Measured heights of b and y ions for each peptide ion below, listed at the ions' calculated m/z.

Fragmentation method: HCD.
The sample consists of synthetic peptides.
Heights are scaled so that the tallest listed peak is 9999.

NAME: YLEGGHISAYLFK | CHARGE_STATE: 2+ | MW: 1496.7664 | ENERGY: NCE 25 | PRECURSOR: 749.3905
147.113,2500 [y1]
277.155,4799 [b2]
294.181,4499 [y2]
406.197,1300 [b3]
407.265,1500 [y3]
463.219,300 [b4]
489.774,800 [y8²⁺]
518.285,500 [y9²⁺]
520.240,300 [b5]
546.261,400 [b10²⁺]
546.795,3701 [y10²⁺]
570.329,1100 [y4]
602.803,2099 [b11²⁺]
611.317,9999 [y11²⁺]
641.366,800 [y5]
657.299,2300 [b6]
667.859,4199 [y12²⁺]
676.338,200 [b12²⁺]
728.398,3999 [y6]
770.383,2300 [b7]
841.482,2199 [y7]
857.415,500 [b8]
928.452,1300 [b9]
978.541,1200 [y8]
1035.562,1000 [y9]
1091.516,1800 [b10]
1092.584,2800 [y10]
1204.600,2800 [b11]
1221.626,3999 [y11]
1334.710,200 [y12]
1351.668,1500 [b12]
$$$$

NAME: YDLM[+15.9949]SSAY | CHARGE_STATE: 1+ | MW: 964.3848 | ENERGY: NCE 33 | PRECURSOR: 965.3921
182.081,900 [y1]
253.118,900 [y2]
279.098,7099 [b2]
340.150,800 [y3]
392.182,9999 [b3]
427.182,800 [y4]
539.217,4199 [b4]
574.218,400 [y5]
626.249,700 [b5]
713.281,400 [b6]
784.318,400 [b7]
$$$$

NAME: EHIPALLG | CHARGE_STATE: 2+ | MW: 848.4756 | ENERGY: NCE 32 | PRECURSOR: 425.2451
189.123,2700 [y2]
267.109,5097 [b2]
380.193,9999 [b3]
477.246,200 [b4]
548.283,5600 [b5]
661.367,3100 [b6]
$$$$

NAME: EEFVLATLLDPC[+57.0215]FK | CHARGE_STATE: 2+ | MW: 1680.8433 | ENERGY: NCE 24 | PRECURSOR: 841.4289
147.113,700 [y1]
259.092,2199 [b2]
294.181,700 [y2]
406.161,4299 [b3]
454.212,300 [y3]
505.229,3000 [b4]
551.265,9999 [y4]
618.313,2199 [b5]
638.852,100 [y11²⁺]
666.292,4899 [y5]
689.350,1700 [b6]
779.376,5497 [y6]
790.398,1000 [b7]
892.460,3501 [y7]
903.482,1000 [b8]
993.507,7099 [y8]
1016.566,600 [b9]
1064.544,7997 [y9]
1131.593,400 [b10]
1177.629,6098 [y10]
1276.697,1400 [y11]
1423.765,600 [y12]
$$$$

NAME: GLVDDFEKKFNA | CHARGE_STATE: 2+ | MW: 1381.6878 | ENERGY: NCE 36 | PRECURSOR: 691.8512
171.113,9999 [b2]
204.098,2099 [y2]
270.181,1600 [b3]
351.166,500 [y3]
479.261,5097 [y4]
499.751,1800 [y8²⁺]
557.264,1700 [y9²⁺]
606.798,900 [y10²⁺]
607.356,3999 [y5]
736.399,1500 [y6]
883.467,1700 [y7]
998.494,1400 [y8]
1113.521,2700 [y9]
1212.589,1000 [y10]
$$$$

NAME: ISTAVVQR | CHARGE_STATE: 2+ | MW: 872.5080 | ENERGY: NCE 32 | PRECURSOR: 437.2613
175.119,2500 [y1]
201.123,1700 [b2]
251.161,100 [y4²⁺]
303.178,1100 [y2]
402.246,4199 [y3]
501.314,5497 [y4]
572.352,5097 [y5]
673.399,8197 [y6]
760.431,9999 [y7]
$$$$

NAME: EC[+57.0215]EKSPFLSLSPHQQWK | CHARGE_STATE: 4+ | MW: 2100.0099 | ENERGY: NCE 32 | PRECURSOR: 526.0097
147.113,2300 [y1]
290.081,700 [b2]
333.192,1000 [y2]
363.688,3701 [y5²⁺]
366.155,900 [b6²⁺]
408.556,100 [y10³⁺]
412.214,7099 [y6²⁺]
419.123,200 [b3]
439.689,200 [b7²⁺]
455.730,5297 [y7²⁺]
461.251,900 [y3]
489.930,1100 [y12³⁺]
512.272,2400 [y8²⁺]
555.788,9999 [y9²⁺]
561.639,200 [y14³⁺]
589.309,1999 [y4]
612.330,6098 [y10²⁺]
634.250,600 [b5]
657.996,500 [y16³⁺]
685.864,1200 [y11²⁺]
726.368,1999 [y5]
734.391,800 [y12²⁺]
777.907,400 [y13²⁺]
823.421,6601 [y6]
878.371,900 [b7]
910.453,3501 [y7]
1023.537,700 [y8]
1110.569,1000 [y9]
1223.653,200 [y10]
$$$$

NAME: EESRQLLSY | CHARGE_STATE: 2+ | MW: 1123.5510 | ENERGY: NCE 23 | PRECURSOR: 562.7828
182.081,4199 [y1]
259.092,400 [b2]
269.113,9999 [y2]
372.188,800 [b6²⁺]
382.197,800 [y3]
428.730,800 [b7²⁺]
472.246,1400 [b8²⁺]
502.226,200 [b4]
630.284,400 [b5]
743.368,2700 [b6]
779.441,100 [y6]
856.452,8998 [b7]
866.473,1200 [y7]
943.484,2600 [b8]
$$$$

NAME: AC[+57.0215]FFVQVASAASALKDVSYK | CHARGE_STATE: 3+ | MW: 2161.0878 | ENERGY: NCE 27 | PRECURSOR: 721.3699
147.113,435 [y1]
232.075,6196 [b2]
310.176,435 [y2]
379.143,2827 [b3]
397.208,652 [y3]
496.277,652 [y4]
526.212,1087 [b4]
611.304,543 [y5]
620.333,761 [y12²⁺]
625.280,543 [b5]
655.851,2065 [y13²⁺]
705.385,2391 [y14²⁺]
739.398,435 [y6]
753.339,217 [b6]
769.415,5107 [y15²⁺]
818.949,5869 [y16²⁺]
852.483,435 [y7]
892.483,6738 [y17²⁺]
966.017,9999 [y18²⁺]
1010.552,1196 [y9]
1081.589,1196 [y10]
1152.626,652 [y11]
1239.658,1196 [y12]
1310.695,1522 [y13]
1409.763,543 [y14]
$$$$

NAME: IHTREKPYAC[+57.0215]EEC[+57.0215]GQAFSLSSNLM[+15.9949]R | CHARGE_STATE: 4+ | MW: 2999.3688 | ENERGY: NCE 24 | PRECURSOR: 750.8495
175.119,515 [y1]
322.154,412 [y2]
362.176,412 [y6²⁺]
418.718,515 [y7²⁺]
435.238,619 [y3]
462.234,412 [y8²⁺]
535.769,721 [y9²⁺]
549.281,1134 [y4]
571.287,721 [y10²⁺]
577.924,412 [b14³⁺]
620.610,2268 [b15³⁺]
636.313,3608 [y5]
644.289,3711 [b16³⁺]
693.312,928 [b17³⁺]
722.323,2268 [b18³⁺]
723.345,9999 [y6]
757.856,1031 [b12²⁺]
789.028,721 [b20³⁺]
836.429,3298 [y7]
837.872,928 [b13²⁺]
866.383,1340 [b14²⁺]
923.461,3918 [y8]
930.412,5156 [b15²⁺]
965.930,7734 [b16²⁺]
1039.465,1959 [b17²⁺]
1070.530,1340 [y9]
1082.981,1753 [b18²⁺]
1141.567,619 [y10]
$$$$

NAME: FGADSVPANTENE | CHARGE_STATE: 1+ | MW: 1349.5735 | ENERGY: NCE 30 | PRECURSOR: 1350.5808
205.097,200 [b2]
262.103,400 [y2]
276.134,200 [b3]
391.161,1100 [b4]
478.193,500 [b5]
492.194,200 [y4]
577.262,400 [b6]
606.237,500 [y5]
677.274,200 [y6]
745.352,200 [b8]
774.326,9999 [y7]
873.395,400 [y8]
$$$$

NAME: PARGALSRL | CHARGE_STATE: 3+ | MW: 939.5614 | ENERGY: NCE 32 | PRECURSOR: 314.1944
132.102,540 [y1]
169.097,540 [b2]
191.614,270 [b4²⁺]
325.198,270 [b3]
375.235,5405 [y3]
382.220,540 [b4]
386.743,810 [y7²⁺]
422.262,9999 [y8²⁺]
453.257,1351 [b5]
488.319,1621 [y4]
559.356,540 [y5]
616.378,4594 [y6]
$$$$